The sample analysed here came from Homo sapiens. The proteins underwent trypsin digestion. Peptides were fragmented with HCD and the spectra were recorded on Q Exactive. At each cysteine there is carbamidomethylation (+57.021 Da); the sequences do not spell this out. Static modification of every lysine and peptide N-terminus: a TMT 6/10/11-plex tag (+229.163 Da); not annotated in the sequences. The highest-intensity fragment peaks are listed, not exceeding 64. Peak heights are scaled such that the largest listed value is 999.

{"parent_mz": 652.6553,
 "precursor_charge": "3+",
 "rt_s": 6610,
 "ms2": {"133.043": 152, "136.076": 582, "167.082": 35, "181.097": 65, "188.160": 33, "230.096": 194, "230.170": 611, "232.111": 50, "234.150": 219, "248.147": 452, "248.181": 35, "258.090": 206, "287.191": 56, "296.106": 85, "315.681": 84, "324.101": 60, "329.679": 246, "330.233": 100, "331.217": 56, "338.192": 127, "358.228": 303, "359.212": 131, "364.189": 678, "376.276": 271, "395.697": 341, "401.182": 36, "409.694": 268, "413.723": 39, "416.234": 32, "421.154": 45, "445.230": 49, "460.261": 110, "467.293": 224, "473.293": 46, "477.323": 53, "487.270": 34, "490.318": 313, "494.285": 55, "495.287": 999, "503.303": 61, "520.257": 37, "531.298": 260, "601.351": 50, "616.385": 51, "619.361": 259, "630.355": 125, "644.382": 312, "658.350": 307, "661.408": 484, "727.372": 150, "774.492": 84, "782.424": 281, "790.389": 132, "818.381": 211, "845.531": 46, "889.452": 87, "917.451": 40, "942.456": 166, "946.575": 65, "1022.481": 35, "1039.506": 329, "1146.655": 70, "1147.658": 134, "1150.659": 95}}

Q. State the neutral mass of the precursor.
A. 1954.944 Da, obtained as 3 × (m/z − 1.00728).

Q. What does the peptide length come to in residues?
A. Residues: 12.

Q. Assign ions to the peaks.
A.
- y1 +K, 376.276
- y2 +N, 490.318
- y3 +E, 619.361
- y4 +Y, 782.424
- y5 +C, 942.456
- y6 +P, 1039.506
- y6²⁺, 520.257
- b1 +G, 287.191
- b2 +A, 358.228
- b3 +H, 495.287
- b3²⁺, 248.147
- b4 +Y, 658.350
- b4²⁺, 329.679
- b5 +C, 818.381
- b5²⁺, 409.694
- b6 +V, 917.451
- y2-NH3, 473.293
- y3-H2O, 601.351
- y6-NH3, 1022.481
- a2, 330.233
- a3, 467.293
- a4, 630.355
- a5, 790.389
- a6, 889.452
- int(PC-CO), 230.096
- int(PC), 258.090
- int(YC-CO), 296.106
- int(YC), 324.101
- int(PCY), 421.154
- immonium C(cam), 133.043
- immonium Y, 136.076
- tag ion, 230.170

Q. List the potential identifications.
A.
1. GAHYCVPCYENK - 99%
Apparently also in the isolation window: ETALPSTK/2 at m/z 652.89, with b2 460.261, y2 477.323, b3 531.298, b4 644.382, y4 661.408, y5 774.492, y6 845.531, y7 946.575